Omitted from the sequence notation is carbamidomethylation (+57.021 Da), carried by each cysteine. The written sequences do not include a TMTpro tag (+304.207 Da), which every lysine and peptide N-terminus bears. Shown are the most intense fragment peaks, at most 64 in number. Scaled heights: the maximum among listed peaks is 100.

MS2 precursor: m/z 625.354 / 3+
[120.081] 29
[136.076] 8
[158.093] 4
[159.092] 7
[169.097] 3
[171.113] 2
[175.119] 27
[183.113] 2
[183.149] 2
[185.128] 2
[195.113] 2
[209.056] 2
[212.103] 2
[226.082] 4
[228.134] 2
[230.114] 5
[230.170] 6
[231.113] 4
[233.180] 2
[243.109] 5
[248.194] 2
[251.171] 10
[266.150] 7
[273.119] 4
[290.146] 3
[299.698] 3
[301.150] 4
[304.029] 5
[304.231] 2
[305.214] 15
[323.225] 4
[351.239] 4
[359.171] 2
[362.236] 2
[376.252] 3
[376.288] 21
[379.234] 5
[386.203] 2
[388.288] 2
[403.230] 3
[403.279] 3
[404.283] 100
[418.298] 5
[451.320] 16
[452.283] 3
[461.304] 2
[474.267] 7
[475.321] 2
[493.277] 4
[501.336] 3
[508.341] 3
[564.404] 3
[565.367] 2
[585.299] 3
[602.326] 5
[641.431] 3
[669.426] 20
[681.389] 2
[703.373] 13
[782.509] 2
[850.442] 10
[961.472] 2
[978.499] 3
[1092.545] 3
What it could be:
1. VPPAINQFTQALDR [secure]
Modified residues: only the fixed ones
Formula: C78[13C]7H137N21[15N]2O24
Explained intensity: 74%
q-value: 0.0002
Precursor neutral mass: 1873.040 Da
Residues whose order the peaks leave open: P3-A4
Identified fragments: 120.081 -> immonium F, 158.093 -> y1-NH3, 169.097 -> int. PA, 175.119 -> y1, 185.128 -> int. AI, 195.113 -> int. PP, 212.103 -> int. TQ-H2O, 228.134 -> int. IN, 230.114 -> int. TQ, 243.109 -> int. NQ, 266.150 -> int. PPA, 273.119 -> y2-NH3, 290.146 -> y2, 301.150 -> int. TQA, 305.214 -> intact tag, 376.288 -> a1, 379.234 -> int. PPAI, 386.203 -> y3-NH3, 403.230 -> y3, 404.283 -> b1, 474.267 -> y4, 493.277 -> int. PPAIN, 501.336 -> b2, 585.299 -> y5-NH3, 602.326 -> y5, 641.431 -> a4, 669.426 -> b4, 703.373 -> y6, 782.509 -> b5, 850.442 -> y7, 961.472 -> y8-NH3, 978.499 -> y8, 1092.545 -> y9

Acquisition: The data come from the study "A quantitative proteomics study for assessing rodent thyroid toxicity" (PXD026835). The sample analysed here came from Rattus norvegicus. Sample details: strain: Wistar (RjHan:WI), male; material: liver; fraction: 1. Proteins were subjected to digestion with trypsin. Acquisition: HCD on Q Exactive HF.